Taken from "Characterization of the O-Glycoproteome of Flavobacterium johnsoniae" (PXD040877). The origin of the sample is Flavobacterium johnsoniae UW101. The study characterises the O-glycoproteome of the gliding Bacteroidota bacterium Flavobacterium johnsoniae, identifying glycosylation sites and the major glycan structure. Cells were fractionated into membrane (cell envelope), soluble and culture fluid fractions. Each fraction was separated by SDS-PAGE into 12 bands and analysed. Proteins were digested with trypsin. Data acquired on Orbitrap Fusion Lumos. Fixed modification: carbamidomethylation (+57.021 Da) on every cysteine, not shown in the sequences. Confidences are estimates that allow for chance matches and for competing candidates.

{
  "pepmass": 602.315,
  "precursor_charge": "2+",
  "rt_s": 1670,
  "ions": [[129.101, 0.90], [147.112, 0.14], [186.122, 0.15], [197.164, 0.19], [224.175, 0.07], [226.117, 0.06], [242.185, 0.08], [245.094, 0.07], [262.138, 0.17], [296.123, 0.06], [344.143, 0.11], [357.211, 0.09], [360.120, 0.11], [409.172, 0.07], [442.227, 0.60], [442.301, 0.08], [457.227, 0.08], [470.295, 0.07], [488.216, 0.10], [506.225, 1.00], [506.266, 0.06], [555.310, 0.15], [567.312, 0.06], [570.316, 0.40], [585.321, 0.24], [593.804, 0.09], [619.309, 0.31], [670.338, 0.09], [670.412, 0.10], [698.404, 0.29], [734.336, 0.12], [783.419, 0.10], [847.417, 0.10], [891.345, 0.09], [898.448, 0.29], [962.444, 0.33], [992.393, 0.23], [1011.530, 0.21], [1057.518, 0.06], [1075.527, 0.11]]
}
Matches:
- KLDLDIPM[Oxidation]DK [very strong, 99%]
PTMs: oxidation on M8 | Chemical formula: C52H90N12O18S | Cleavages seen: 9 of 9 | From protein: DNA-directed RNA polymerase subunit beta (rpoB, A5FIJ3) | Protein positions: 368-377 | Precursor neutral mass: 1202.615 Da
Peak annotations:
129.101 → y1-H2O
147.112 → y1
224.175 → b2-H2O
242.185 → b2
245.094 → PM[Oxidation] internal
262.138 → y2
344.143 → DLD internal
357.211 → b3
360.120 → PM[Oxidation]D internal
409.172 → y3
442.227 → y4-CH4SO
442.301 → a4
457.227 → LDLD internal
470.295 → b4
488.216 → y4-H2O
506.225 → y4
555.310 → y5-CH4SO
567.312 → b5-H2O
570.316 → p-CH4SO^2+
585.321 → b5
593.804 → p-NH3^2+
619.309 → y5
670.338 → y6-CH4SO
670.412 → a6
698.404 → b6
734.336 → y6
783.419 → y7-CH4SO
847.417 → y7
898.448 → y8-CH4SO
962.444 → y8
1011.530 → y9-CH4SO
1057.518 → b9
1075.527 → y9